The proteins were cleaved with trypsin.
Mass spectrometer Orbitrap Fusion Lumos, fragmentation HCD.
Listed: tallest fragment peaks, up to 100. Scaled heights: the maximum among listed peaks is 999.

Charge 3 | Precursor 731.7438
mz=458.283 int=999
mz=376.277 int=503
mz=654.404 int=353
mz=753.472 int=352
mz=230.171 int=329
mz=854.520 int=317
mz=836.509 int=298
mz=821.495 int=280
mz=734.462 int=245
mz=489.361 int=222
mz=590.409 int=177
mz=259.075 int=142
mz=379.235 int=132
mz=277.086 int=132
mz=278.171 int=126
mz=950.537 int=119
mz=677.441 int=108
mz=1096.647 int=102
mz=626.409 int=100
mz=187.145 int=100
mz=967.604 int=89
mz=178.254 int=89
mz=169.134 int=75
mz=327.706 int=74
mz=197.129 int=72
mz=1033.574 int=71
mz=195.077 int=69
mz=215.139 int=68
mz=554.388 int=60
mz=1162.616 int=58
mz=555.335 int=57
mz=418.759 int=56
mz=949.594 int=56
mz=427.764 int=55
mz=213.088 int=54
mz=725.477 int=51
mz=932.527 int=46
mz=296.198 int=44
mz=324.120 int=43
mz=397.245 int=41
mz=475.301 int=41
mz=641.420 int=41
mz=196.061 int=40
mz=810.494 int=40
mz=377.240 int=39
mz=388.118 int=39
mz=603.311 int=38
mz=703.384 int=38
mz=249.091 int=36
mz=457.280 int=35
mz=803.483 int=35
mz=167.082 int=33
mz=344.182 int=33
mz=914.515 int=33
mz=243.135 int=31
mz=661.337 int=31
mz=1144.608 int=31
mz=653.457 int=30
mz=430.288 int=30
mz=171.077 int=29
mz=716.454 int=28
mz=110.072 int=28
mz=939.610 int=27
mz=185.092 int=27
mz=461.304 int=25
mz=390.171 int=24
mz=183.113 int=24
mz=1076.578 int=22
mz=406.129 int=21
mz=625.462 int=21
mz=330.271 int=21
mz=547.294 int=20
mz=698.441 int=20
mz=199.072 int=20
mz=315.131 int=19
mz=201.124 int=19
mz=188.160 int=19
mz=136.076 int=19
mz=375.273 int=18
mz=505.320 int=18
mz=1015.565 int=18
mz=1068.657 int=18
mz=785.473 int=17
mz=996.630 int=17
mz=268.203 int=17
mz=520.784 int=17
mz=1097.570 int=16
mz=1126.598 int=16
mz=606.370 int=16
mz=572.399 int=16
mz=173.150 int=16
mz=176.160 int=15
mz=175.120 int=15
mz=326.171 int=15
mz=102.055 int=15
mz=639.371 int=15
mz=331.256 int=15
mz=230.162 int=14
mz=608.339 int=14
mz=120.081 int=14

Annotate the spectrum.
y1 376.277, y2 489.361, y3 590.409, y4 677.441, y5 734.462, y6 821.495, y7 950.537, y8 1097.570, b1 458.283, b2 555.335, b2^2 278.171, b3 654.404, b3^2 327.706, b4 753.472, b4^2 377.240, b5 854.520, b5^2 427.764, b6 967.604, b7 1096.647, y3-H2O 572.399, y5-H2O 716.454, y6-H2O 803.483, y7-H2O 932.527, y8-CH4SO 1033.574, y9-CH4SO 1162.616, b5-H2O 836.509, b5-H2O^2 418.759, b6-H2O 949.594, b6-H2O^2 475.301, a1 430.288, a3 626.409, a4 725.477, a6 939.610, a7 1068.657, PV-CO internal 169.134, VT-H2O internal 183.113, TI-CO internal 187.145, PV internal 197.129, VT internal 201.124, TI internal 215.139, IE internal 243.135, EM(+15.99)-CO internal 249.091, EM(+15.99)-H2O internal 259.075, EM(+15.99) internal 277.086, PVV internal 296.198, TIE-H2O internal 326.171, TIE internal 344.182, EM(+15.99)E-H2O internal 388.118, IEM(+15.99) internal 390.171, PVVT internal 397.245, EM(+15.99)E internal 406.129, PVVTIE internal 639.371, E immonium 102.055, whole tag 230.171

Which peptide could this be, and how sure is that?
(+229.16)-K(+100.02)PVVTIEM(+15.99)ESGSTIK(+229.16) 90%

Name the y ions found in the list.
y1, y2, y3, y4, y5, y6, y7 and y8.

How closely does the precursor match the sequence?
The calculated value is m/z 731.7411, and the resulting error is +3.6 ppm.